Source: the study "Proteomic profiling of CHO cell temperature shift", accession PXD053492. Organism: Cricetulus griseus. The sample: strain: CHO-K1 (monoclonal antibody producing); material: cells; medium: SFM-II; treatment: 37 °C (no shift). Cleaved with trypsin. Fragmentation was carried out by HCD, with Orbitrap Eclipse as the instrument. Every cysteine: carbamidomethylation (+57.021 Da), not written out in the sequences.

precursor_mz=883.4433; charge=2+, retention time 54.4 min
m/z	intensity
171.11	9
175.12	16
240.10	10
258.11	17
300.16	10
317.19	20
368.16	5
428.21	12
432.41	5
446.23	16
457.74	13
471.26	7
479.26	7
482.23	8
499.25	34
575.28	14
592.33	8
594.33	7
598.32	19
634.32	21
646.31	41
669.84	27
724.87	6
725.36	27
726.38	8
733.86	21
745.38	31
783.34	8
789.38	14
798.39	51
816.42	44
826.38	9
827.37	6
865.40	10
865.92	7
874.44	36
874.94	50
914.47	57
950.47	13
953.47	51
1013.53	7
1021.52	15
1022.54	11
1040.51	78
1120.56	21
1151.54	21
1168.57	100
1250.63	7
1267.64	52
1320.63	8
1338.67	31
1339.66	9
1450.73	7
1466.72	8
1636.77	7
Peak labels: 175.12 -> y1 +R, 317.19 -> y3 +AA, 446.23 -> y4 +E, 575.28 -> y5 +E, 646.31 -> y6 +A, 745.38 -> y7 +V, 816.42 -> y8 +A, 953.47 -> y9 +H, 1040.51 -> y10 +S, 1168.57 -> y11 +Q, 1267.64 -> y12 +V, 634.32 -> y12^2, 1338.67 -> y13 +A, 669.84 -> y13^2, 1466.72 -> y14 +Q, 733.86 -> y14^2, 798.39 -> y15^2 +E, 171.11 -> b2 +GI, 300.16 -> b3 +E, 428.21 -> b4 +Q, 499.25 -> b5 +A, 598.32 -> b6 +V, 726.38 -> b7 +Q, 950.47 -> b9 +SH, 1021.52 -> b10 +A, 1120.56 -> b11 +V, 1151.54 -> y11-NH3, 724.87 -> y14-H2O^2, 789.38 -> y15-H2O^2, 482.23 -> b5-NH3, 471.26 -> a5, 874.44 -> prec-H2O^2, 874.94 -> prec-NH3^2, 240.10 -> EQ-H2O internal, 258.11 -> EQ internal
Matches:
  GIEQAVQSHAVAEEAAR (confidence 99%)
Mods: none
Calculated mass: 1764.8755 Da
Precursor mass error: -1.9 ppm
Share of listed intensity explained: 81%
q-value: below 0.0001
Neutral mass: 1764.872 Da
Stretches of unproven order: G1-I2